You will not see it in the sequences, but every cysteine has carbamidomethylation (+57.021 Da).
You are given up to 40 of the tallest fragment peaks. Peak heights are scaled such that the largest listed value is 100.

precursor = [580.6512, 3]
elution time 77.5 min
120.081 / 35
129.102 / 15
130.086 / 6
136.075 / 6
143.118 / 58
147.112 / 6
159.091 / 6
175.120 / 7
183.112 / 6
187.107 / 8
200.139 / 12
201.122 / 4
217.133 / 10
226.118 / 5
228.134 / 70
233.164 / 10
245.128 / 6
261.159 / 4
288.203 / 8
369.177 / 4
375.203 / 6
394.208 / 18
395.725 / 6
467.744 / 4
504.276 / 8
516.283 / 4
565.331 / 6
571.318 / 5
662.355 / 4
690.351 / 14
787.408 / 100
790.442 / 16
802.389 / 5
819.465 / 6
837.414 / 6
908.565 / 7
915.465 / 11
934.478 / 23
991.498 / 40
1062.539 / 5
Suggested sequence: LFGDKEFLPQSAFLK
Probability correct: 90%
Molecular formula: C84H126N18O22; Error: +1.4 ppm; Explained intensity: 19%; Protein's organism: Homo sapiens; Observed mass: 1738.932 Da; Termini: one end was not made by the enzyme
Fragment assignments:
120.081 / 35 imm F
129.102 / 15 y(1)-H2O
130.086 / 6 y(1)-NH3
136.075 / 6 none
143.118 / 58 none
147.112 / 6 y(1)
159.091 / 6 none
175.120 / 7 none
183.112 / 6 none
187.107 / 8 none
200.139 / 12 none
201.122 / 4 none
217.133 / 10 none
226.118 / 5 none
228.134 / 70 none
233.164 / 10 a(2)
245.128 / 6 none
261.159 / 4 b(2)
288.203 / 8 none
369.177 / 4 none
375.203 / 6 none
394.208 / 18 none
395.725 / 6 y(7)++
467.744 / 4 none
504.276 / 8 none
516.283 / 4 none
565.331 / 6 y(5)
571.318 / 5 none
662.355 / 4 none
690.351 / 14 none
787.408 / 100 none
790.442 / 16 y(7)
802.389 / 5 none
819.465 / 6 none
837.414 / 6 b(7)
908.565 / 7 none
915.465 / 11 none
934.478 / 23 none
991.498 / 40 none
1062.539 / 5 none

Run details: The sample was taken from Homo sapiens. Experimental condition: material: medulla oblongata; clinical group: normal. Digestion of the proteins employed trypsin. Mass spectrometer Q Exactive HF, fragmentation HCD.